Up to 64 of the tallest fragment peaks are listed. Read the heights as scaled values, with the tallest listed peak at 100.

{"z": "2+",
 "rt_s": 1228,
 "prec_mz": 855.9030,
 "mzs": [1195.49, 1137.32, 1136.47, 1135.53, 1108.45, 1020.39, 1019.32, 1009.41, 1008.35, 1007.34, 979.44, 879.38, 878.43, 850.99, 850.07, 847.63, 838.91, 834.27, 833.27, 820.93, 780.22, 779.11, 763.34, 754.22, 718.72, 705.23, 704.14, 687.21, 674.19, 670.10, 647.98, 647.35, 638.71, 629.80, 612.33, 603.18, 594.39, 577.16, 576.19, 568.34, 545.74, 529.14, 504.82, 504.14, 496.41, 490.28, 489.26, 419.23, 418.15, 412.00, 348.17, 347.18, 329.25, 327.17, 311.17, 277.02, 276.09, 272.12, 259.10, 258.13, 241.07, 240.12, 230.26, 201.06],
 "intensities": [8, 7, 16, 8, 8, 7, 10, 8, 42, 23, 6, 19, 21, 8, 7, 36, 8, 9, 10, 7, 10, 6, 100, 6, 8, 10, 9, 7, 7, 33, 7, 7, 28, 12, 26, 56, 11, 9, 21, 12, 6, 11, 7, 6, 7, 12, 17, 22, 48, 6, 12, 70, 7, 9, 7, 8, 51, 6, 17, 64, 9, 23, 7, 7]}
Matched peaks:
276.09	y2
347.18	y3
418.15	y4
489.26	y5
576.19	y6
704.14	y7
833.27	y8
1019.32	y10
670.10	y12++
763.34	y14++
258.13	b3
529.14	b5
779.11	b7
878.43	b8
1007.34	b9
1135.53	b10
568.34	b10++
329.25	y3-H2O
687.21	y7-NH3
240.12	b3-H2O
674.19	b6-H2O
230.26	a3
979.44	a9
577.16	y6 isotope
1020.39	y10 isotope
Proposed sequence: ADADRYSVEQSAAAEK, very strong, 99%
PTMs: none
Elemental formula: C70H111N21O29
Calculated monoisotopic mass: 1709.7857 Da
Precursor mass error: +3.4 ppm
Protein's organism: Bacillus subtilis
Precursor neutral mass: 1709.791 Da

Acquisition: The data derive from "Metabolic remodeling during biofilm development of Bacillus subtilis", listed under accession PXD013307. Sample species: Bacillus subtilis subsp. subtilis NCIB 3610 = ATCC 6051 = DSM 10. Sample conditions: strain: NCIB 3610; material: pellicle biofilm cells; time: 32 h. Digestion enzyme: trypsin. Fragmented using HCD. Fragment tolerance: 0.5 m/z.